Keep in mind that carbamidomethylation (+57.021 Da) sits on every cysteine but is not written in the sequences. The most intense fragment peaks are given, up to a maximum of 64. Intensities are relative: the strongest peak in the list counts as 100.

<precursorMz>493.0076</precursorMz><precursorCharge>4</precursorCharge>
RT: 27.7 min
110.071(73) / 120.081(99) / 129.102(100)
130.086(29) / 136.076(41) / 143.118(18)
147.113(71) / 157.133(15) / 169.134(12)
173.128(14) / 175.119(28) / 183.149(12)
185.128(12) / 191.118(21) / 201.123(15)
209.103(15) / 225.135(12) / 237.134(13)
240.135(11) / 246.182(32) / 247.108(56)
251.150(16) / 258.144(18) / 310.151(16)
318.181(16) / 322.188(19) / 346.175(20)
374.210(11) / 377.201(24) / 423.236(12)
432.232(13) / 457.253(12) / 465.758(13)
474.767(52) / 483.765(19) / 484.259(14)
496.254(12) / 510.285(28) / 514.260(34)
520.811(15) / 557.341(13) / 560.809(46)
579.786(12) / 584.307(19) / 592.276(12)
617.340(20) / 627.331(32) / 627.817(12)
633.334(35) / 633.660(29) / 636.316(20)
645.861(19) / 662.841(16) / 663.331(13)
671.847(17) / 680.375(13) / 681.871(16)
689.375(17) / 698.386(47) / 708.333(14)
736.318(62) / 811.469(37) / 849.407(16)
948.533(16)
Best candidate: AFRGCSGLTAHLAIHTEK
Confidence: near certain
Calculated monoisotopic mass: 1968.0000 Da | Backbone bonds with an ion: 15 of 17 | Residues whose order the peaks leave open: R3-G4, T16-E17
What each peak is:
m/z 110.071: imm(H)
m/z 120.081: imm(F)
m/z 129.102: y(1)-H2O
m/z 130.086: y(1)-NH3
m/z 147.113: y(1)
m/z 157.133: LA-CO internal
m/z 185.128: LA internal
m/z 191.118: a(2)
m/z 209.103: AH internal
m/z 251.150: HL internal
m/z 258.144: y(2)-H2O
m/z 310.151: TAH internal
m/z 322.188: AHL internal
m/z 374.210: y(10)+++
m/z 377.201: y(3)
m/z 423.236: LTAH internal
m/z 432.232: b(4)
m/z 465.758: y(8)-H2O++
m/z 474.767: y(8)++
m/z 496.254: y(4)-H2O
m/z 510.285: y(9)++
m/z 514.260: y(4)
m/z 560.809: y(10)++
m/z 579.786: b(11)++
m/z 584.307: y(16)+++
m/z 592.276: b(5)
m/z 617.340: y(11)++
m/z 627.817: b(12)-NH3++
m/z 633.334: y(17)+++
m/z 636.316: b(12)++
m/z 645.861: y(12)++
m/z 662.841: b(13)-H2O++
m/z 663.331: b(13)-NH3++
m/z 671.847: b(13)++
m/z 680.375: y(6)-H2O
m/z 689.375: y(13)++
m/z 698.386: y(6)
m/z 736.318: b(7)
m/z 811.469: y(7)
m/z 849.407: b(8)
m/z 948.533: y(8)

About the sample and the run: Sample conditions: run type: standard. How were the ions fragmented? By HCD. Sample: chemically synthesised peptides.